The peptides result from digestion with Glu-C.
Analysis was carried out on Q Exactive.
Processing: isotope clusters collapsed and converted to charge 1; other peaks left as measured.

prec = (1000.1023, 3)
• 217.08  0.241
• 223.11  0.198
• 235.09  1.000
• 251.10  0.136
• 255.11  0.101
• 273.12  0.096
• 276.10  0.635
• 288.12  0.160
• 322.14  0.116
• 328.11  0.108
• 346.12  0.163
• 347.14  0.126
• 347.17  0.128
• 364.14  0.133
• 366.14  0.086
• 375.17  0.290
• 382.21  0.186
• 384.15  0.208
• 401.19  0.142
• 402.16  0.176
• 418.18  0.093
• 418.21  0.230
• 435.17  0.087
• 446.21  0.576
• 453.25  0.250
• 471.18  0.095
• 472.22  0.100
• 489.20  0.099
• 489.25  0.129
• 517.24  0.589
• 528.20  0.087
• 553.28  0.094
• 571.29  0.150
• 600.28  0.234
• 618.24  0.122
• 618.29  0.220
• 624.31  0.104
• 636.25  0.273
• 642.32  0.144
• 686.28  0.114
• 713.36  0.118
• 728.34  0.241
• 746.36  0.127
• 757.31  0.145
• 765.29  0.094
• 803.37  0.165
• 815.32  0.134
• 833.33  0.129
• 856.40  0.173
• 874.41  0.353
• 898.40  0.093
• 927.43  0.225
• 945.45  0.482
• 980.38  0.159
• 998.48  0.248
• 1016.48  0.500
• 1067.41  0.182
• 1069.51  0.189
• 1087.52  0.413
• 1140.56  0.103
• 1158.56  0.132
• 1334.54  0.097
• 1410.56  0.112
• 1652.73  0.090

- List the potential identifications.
  GAM[Oxidation]VAATQGAAAAAGSGAGTGGGTASGGTEGGSAESE, 99%

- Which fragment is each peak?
  y2 (235.09); y3 (364.14); y4 (435.17); y7 (636.25); y8 (765.29); y11 (980.38); y12 (1067.41); y17 (1410.56); b3 (276.10); b4 (375.17); b5 (446.21); b6 (517.24); b7 (618.29); b8 (746.36); b9 (803.37); b10 (874.41); b11 (945.45); b12 (1016.48); b13 (1087.52); b14 (1158.56); y2-H2O (217.08); y3-H2O (346.12); y7-H2O (618.24); b5-CH4SO (382.21); b6-CH4SO (453.25); b7-H2O (600.28); b8-H2O (728.34); b10-H2O (856.40); b11-H2O (927.43); b12-H2O (998.48); b13-H2O (1069.51); a4 (347.17); a5 (418.21); a6 (489.25); AGSG internal (273.12); GTE internal (288.12)

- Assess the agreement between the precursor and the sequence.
  Referenced to the computed m/z of 1000.1024, the error is -0.1 ppm.